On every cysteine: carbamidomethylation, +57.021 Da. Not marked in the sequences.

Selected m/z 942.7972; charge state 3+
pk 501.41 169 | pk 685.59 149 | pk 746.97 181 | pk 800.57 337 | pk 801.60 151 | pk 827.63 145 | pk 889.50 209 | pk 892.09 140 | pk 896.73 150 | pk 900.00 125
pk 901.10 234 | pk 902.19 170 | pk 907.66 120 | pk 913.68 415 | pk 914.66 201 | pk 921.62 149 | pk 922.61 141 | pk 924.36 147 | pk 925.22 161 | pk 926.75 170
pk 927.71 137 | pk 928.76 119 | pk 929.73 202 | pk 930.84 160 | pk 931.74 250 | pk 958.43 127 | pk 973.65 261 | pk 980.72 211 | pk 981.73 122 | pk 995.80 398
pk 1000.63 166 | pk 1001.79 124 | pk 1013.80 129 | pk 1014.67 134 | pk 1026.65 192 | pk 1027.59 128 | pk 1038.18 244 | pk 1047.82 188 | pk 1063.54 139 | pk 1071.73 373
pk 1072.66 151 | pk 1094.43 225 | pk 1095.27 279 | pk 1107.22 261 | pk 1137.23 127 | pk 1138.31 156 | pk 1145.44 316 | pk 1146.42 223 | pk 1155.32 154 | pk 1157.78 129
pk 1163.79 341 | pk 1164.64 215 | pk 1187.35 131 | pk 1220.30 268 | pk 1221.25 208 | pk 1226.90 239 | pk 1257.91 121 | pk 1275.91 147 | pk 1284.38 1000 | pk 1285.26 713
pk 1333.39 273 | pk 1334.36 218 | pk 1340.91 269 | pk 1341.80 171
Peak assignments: 501.41 -> y4; 685.59 -> y6 +AL; 800.57 -> y7 +D; 913.68 -> y8 +L; 1026.65 -> y9 +L; 1157.78 -> y10 +M; 973.65 -> y17^2+; 1038.18 -> y18^2+ +E; 1145.44 -> y20^2+ +TL; 1226.90 -> y21^2+ +Y; 901.10 -> b15^2+; 1071.73 -> b18^2+ +LLD; 1107.22 -> b19^2+ +A; 1163.79 -> b20^2+ +L; 1220.30 -> b21^2+ +I; 1340.91 -> b23^2+ +QL; 1284.38 -> y22^2+ or b22^2+; 801.60 -> y7 isotope; 914.66 -> y8 isotope; 1027.59 -> y9 isotope
Peptide: MQDYTLEAEEGRDMMLLDALIQLK (very strong, 99%)
Mods: none; Formula: C121H200N30O41S3; Precursor mass error: +1.7 ppm; Share of listed intensity explained: 41%; Bond coverage: 13 of 23; Neutral mass: 2825.370 Da; Order not shown by the fragments: M1-D3, T5-L6, A8-M14, Q22-L23

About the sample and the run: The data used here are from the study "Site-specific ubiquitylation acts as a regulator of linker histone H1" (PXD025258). The study makes linker histone H1.2 carrying ubiquitin at defined lysines (K17, K64, K206) by click chemistry. It maps the ubiquitin-dependent interactome in HEK 293T lysate by affinity purification-MS and checks the products by intact-mass and peptide MS. The one deposited run is an intact-mass measurement on a micrOTOF II. Sample conditions: method: intact protein mass, micrOTOF II ESI-TOF. The proteins had been digested by trypsin. These are CID spectra. Fragment tolerance: 0.5 m/z.